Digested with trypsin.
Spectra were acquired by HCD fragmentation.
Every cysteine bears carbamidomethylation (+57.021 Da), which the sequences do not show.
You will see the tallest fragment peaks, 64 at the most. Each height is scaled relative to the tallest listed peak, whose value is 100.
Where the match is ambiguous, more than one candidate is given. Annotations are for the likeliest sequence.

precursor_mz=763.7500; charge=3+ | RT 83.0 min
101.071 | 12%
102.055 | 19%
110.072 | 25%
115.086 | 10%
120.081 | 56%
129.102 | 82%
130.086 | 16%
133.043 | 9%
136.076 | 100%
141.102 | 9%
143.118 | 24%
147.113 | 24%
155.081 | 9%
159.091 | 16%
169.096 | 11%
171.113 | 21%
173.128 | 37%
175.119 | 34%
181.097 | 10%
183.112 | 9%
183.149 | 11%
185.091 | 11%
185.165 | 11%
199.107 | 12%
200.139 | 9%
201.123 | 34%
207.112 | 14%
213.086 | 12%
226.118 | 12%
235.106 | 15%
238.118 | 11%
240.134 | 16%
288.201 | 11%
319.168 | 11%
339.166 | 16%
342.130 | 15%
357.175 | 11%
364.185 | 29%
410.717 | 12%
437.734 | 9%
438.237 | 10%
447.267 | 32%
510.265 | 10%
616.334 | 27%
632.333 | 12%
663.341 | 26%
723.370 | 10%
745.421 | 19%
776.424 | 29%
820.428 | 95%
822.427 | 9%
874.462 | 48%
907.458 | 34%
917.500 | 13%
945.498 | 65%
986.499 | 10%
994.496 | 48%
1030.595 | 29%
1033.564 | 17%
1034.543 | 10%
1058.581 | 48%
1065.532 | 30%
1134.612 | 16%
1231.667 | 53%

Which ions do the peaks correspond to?
y1+ +R	175.119
y3+ +SG	319.168
y4+ +K	447.267
y6+ +TD	663.341
y7+ +L	776.424
y10+ +GTV	1033.564
y11+ +T	1134.612
y12+ +P	1231.667
y12++	616.334
b6+	632.333
b7+ +L	745.421
b8+ +E	874.462
b8++	437.734
b9+ +A	945.498
b10+ +L	1058.581
a9+	917.500
a10+	1030.595
int PTGT	357.175
E immonium	102.055
b8++ iso1	438.237

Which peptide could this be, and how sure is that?
- SRVTTSLEALPTGTVLTDKSGR	99%